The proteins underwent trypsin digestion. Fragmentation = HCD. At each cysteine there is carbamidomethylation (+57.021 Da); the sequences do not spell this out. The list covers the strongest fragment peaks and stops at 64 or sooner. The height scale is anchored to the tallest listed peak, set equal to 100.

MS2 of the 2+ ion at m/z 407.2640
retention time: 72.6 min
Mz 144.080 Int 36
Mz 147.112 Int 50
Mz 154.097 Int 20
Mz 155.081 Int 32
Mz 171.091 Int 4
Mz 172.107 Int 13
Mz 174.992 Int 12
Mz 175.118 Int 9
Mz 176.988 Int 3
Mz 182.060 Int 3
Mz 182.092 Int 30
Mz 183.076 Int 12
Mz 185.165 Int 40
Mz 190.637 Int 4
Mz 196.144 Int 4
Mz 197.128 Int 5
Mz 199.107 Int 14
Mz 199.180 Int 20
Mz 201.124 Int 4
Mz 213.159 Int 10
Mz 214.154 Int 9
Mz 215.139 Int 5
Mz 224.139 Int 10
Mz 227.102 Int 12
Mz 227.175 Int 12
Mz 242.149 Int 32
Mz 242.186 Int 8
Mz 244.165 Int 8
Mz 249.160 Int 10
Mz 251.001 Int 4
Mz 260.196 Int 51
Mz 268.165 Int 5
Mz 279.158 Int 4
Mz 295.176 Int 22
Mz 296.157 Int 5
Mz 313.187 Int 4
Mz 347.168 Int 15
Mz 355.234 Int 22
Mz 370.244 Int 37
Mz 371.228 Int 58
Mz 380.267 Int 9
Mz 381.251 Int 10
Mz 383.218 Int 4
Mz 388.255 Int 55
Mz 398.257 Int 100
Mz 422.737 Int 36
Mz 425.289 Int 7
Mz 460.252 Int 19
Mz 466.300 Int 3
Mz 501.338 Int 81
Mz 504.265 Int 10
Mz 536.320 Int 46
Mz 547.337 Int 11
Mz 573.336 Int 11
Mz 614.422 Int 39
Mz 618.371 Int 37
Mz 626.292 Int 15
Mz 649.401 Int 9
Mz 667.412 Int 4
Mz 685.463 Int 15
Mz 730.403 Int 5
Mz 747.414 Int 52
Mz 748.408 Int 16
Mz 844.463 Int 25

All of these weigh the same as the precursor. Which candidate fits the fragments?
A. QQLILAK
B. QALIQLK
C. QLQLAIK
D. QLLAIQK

QALIQLK, option B. b and y ions matched to peaks: 3 for A, 8 for B, 5 for C and 6 for D.

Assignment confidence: 99%
Peaks accounted for: 147.112: y1, 260.196: y2, 388.255: y3, 501.338: y4, 614.422: y5, 685.463: y6, 313.187: b3, 667.412: b6, 242.186: y2-H2O, 370.244: y3-H2O, 371.228: y3-NH3, 182.092: b2-H2O, 183.076: b2-NH3, 295.176: b3-H2O, 296.157: b3-NH3, 536.320: b5-H2O, 649.401: b6-H2O, 172.107: a2, 398.257: prec-H2O++, 199.180: internal-LI-CO, 214.154: internal-IQ-CO, 227.175: internal-LI, 242.149: internal-IQ, 355.234: internal-LIQ